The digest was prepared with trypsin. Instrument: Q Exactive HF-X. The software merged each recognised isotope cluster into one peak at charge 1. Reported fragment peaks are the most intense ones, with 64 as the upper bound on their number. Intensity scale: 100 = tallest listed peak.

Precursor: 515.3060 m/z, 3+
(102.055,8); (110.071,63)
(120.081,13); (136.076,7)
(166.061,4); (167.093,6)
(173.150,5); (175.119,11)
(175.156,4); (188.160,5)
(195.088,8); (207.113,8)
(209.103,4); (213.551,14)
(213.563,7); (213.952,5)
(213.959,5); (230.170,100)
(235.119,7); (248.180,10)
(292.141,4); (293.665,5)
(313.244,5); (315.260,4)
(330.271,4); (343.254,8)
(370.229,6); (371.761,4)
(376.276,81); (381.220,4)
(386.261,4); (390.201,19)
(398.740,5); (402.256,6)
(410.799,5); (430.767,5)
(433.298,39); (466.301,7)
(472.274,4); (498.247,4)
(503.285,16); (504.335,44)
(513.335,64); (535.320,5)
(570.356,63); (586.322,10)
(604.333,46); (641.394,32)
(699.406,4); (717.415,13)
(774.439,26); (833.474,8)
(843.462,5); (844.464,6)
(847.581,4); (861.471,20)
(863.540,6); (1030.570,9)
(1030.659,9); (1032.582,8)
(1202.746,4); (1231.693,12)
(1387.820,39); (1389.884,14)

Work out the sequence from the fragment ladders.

Precursor m/z 515.3060 at 3+ works out to 1542.896 Da neutral mass.

y fragments, read from the C-terminus, starting with one water and one proton (19.018):
y1 376.276: +357.258 = K(+229.16)
y2 513.335: +137.059 = H
y3 570.356: +57.021 = G
The gap from the last y ion to the whole peptide (MH+) is 973.55, which corresponds to an unresolved gap

b ladder as read from the N-terminus, with a proton (1.007) as the base:
b1 390.201: +389.194 = C(+57.02) with the terminal +229.16
b2 503.285: +113.084 = L/I
b3 604.333: +101.048 = T
b4 717.415: +113.082 = L/I
b5 774.439: +57.024 = G
b6 861.471: +87.032 = S

Across the two ladders, b 861.471 to the complement of y 570.356: 113.08 = L/I

Match = [TMT6plex]-C[Carbamidomethyl]LTLGSLGHK[TMT6plex], mass (calc.) = 1542.896 Da. These steps cannot tell L from I.

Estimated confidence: 0.99
Peak labels:
tag ion	230.170
y1	376.276
y2	513.335
Imm-H	110.071
y3	570.356
b3	604.333
b5	774.439
b6	861.471
b1	390.201
b2	503.285
b4	717.415
b3-H2O	586.322
internal-GH	195.088
a6	833.474
internal-GH-CO	167.093
b6-H2O	843.462
b4-H2O	699.406